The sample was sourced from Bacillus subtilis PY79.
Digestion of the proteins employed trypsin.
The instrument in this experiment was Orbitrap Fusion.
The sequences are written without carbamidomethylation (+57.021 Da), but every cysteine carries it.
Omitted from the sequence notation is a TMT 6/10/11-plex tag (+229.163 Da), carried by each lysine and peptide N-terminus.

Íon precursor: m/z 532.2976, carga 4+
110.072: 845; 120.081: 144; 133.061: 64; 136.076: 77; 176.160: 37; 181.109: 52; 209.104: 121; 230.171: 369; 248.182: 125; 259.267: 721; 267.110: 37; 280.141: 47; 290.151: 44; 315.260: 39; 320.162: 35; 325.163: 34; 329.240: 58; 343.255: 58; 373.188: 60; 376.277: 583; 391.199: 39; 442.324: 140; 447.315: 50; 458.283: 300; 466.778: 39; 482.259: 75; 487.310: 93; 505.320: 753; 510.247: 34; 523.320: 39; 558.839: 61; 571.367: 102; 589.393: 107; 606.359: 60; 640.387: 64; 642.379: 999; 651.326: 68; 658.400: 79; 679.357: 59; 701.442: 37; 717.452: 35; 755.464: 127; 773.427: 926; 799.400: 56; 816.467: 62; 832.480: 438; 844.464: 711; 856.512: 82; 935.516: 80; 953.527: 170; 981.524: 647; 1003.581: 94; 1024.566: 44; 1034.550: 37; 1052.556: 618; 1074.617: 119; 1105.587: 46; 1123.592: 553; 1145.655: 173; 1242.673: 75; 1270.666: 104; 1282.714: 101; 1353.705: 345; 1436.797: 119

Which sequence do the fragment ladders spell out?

The precursor at m/z 532.2976, charge 4+, has a neutral mass of 2125.161 Da.

Starting from water plus a proton (19.018), the y series reads from the C-terminus:
y1 376.277: +357.259 = K(+229.16)
y2 505.320: +129.043 = E
y3 642.379: +137.059 = H
y4 755.464: +113.085 = L/I
y5 856.512: +101.048 = T
y6 1003.581: +147.069 = F
y7 1074.617: +71.036 = A
y8 1145.655: +71.038 = A
y9 1282.714: +137.059 = H
From: last y ion; to: whole peptide (MH+); difference: 843.45 = residues not identified by this step

b ions in order from the N-terminus, measured from a proton (1.007):
b1 343.255: +342.248 = L/I with the terminal +229.16
b2 458.283: +115.028 = D
b3 571.367: +113.084 = L/I
b4 658.400: +87.033 = S
b5 773.427: +115.027 = D
b6 844.464: +71.037 = A
b7 981.524: +137.060 = H
b8 1052.556: +71.032 = A
b9 1123.592: +71.036 = A
b10 1270.666: +147.074 = F

Record: peptide IDLSDAHAAFTIHEK, matched; mass 2125.157 Da, calculated. Note that the steps do not separate L from I.

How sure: confident, 99%
Peak assignments:
m/z 376.28: y1
m/z 505.32: y2
m/z 642.38: y3
m/z 755.46: y4
m/z 856.51: y5
m/z 1003.58: y6
m/z 1074.62: y7
m/z 1145.66: y8
m/z 1282.71: y9
m/z 343.26: b1
m/z 458.28: b2
m/z 571.37: b3
m/z 658.40: b4
m/z 773.43: b5
m/z 844.46: b6
m/z 981.52: b7
m/z 1052.56: b8
m/z 1123.59: b9
m/z 1270.67: b10
m/z 487.31: y2-H2O
m/z 640.39: b4-H2O
m/z 482.26: b7-H2O++
m/z 1034.55: b8-H2O
m/z 1105.59: b9-H2O
m/z 1353.71: b11-H2O
m/z 315.26: a1
m/z 816.47: a6
m/z 953.53: a7
m/z 1024.57: a8
m/z 1242.67: a10
m/z 181.11: int. AH-CO
m/z 209.10: int. AH
m/z 267.11: int. HE
m/z 280.14: int. AHA
m/z 290.15: int. AAF
m/z 320.16: int. AFT
m/z 391.20: int. AAFT
m/z 110.07: H immonium
m/z 120.08: F immonium
m/z 230.17: cleaved tag